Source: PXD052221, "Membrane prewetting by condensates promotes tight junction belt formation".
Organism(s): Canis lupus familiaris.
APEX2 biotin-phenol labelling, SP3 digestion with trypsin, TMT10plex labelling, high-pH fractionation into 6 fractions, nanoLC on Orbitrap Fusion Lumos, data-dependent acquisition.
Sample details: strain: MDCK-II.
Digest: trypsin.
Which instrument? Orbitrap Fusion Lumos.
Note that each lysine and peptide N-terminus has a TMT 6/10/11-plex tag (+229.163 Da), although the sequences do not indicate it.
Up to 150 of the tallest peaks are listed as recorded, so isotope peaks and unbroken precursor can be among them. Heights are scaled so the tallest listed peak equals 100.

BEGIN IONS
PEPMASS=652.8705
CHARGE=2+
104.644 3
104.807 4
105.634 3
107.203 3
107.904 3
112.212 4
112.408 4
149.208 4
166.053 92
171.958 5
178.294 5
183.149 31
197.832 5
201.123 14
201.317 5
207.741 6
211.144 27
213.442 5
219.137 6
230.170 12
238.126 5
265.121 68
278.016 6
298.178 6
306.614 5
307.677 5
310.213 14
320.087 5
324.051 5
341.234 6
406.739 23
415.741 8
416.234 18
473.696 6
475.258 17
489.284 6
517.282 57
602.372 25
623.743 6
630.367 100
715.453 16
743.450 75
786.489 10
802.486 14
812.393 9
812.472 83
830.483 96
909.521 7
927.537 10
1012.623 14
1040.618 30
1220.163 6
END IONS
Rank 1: GETLLSPLVM(ox) - 0.99
Monoisotopic mass: 1303.7260 Da | Mass error: +0.3 ppm | Backbone bonds with an ion: 8 of 9 | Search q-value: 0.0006 | From protein: Tight junction protein 1 (TJP1, O97758) | Organism: Canis lupus | Specificity: one end was not made by the enzyme | Order not shown by the fragments: G1-E2
Fragment ions: 166.05 [y1]; 183.15 [int. PL-CO]; 201.12 [y2-CH4SO]; 211.14 [int. PL]; 230.17 [whole tag]; 265.12 [y2]; 298.18 [int. LSP]; 310.21 [int. PLV]; 416.23 [b2]; 475.26 [y4]; 489.28 [a3]; 517.28 [b3]; 602.37 [a4]; 630.37 [b4]; 715.45 [a5]; 743.45 [b5]; 802.49 [a6]; 812.47 [b6-H2O]; 830.48 [b6]; 909.52 [b7-H2O]; 927.54 [b7]; 1012.62 [a8]; 1040.62 [b8]